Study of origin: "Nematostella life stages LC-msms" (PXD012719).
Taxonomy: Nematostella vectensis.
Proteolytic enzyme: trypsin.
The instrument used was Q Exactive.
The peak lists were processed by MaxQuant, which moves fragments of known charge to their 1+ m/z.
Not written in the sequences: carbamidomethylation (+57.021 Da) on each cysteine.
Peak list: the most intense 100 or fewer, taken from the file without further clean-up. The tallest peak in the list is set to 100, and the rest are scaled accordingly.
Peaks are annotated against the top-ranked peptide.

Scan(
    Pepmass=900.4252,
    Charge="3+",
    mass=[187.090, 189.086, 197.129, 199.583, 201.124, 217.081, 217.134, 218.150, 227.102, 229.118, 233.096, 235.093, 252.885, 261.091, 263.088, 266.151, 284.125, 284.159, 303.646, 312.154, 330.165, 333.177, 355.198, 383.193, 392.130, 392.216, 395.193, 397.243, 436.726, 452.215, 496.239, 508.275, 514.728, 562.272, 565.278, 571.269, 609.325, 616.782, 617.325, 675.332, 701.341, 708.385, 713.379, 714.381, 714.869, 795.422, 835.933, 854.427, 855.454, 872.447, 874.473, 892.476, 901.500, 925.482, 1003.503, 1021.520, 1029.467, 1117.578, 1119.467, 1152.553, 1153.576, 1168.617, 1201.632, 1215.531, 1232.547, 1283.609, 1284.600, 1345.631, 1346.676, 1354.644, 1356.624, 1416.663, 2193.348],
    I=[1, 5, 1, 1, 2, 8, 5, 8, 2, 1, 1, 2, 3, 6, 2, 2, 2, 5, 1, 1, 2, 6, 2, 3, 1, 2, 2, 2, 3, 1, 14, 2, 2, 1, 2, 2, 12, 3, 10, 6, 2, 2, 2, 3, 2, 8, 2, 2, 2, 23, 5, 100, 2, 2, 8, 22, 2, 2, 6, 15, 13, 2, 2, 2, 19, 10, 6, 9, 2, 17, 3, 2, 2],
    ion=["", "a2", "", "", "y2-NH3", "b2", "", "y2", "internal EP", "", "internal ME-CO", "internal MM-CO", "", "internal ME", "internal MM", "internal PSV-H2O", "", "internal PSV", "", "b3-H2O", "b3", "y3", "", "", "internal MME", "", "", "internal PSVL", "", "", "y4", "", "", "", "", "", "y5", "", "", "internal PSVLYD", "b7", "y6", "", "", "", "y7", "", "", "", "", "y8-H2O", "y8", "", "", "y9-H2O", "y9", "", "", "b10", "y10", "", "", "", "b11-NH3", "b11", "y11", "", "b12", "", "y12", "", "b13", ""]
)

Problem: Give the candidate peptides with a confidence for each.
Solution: SELSGNLEECLLAMMEPSVLYDAK (0.99)

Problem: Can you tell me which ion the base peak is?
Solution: That peak, m/z 892.476, is y8: the last 8 residues (PSVLYDAK), charge 1+.